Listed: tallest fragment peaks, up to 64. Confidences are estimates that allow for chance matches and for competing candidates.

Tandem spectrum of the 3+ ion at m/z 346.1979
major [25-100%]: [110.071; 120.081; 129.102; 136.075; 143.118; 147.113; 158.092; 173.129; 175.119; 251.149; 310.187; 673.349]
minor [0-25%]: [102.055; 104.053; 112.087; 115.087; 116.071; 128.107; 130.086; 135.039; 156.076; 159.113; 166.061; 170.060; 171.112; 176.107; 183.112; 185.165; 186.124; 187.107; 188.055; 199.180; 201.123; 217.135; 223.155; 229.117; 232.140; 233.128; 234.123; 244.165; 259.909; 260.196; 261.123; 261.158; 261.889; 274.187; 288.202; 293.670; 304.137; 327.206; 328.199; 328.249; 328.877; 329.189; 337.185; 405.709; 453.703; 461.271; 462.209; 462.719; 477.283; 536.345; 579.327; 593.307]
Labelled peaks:
m/z 147.11: y_1+
m/z 260.20: y_2+
m/z 673.35: y_6+
m/z 251.15: b_2+
m/z 129.10: y_1-H2O+
m/z 130.09: y_1-NH3+
m/z 223.16: a_2+
m/z 110.07: immonium H
Rank 1: LHLDSNPLK, 95%
Modifications: none; Calculated monoisotopic mass: 1035.5713 Da; Precursor mass error: +0.6 ppm; Matched intensity: 22%; Cleavages seen: 4 of 8; Taxon: Homo sapiens; Order taken from the database: L1-H2, D4-P7

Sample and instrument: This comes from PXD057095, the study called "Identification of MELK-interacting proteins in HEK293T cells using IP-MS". The biological material was derived from Homo sapiens. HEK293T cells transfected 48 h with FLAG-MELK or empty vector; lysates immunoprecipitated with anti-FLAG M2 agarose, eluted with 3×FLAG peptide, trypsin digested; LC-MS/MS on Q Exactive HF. Experimental condition: strain: HEK293T; material: cell lysate; extract: anti-FLAG immunoprecipitate, 3×FLAG peptide eluate; time: 48 h after transfection. Digested with trypsin. Fragmentation: HCD; instrument: Q Exactive HF.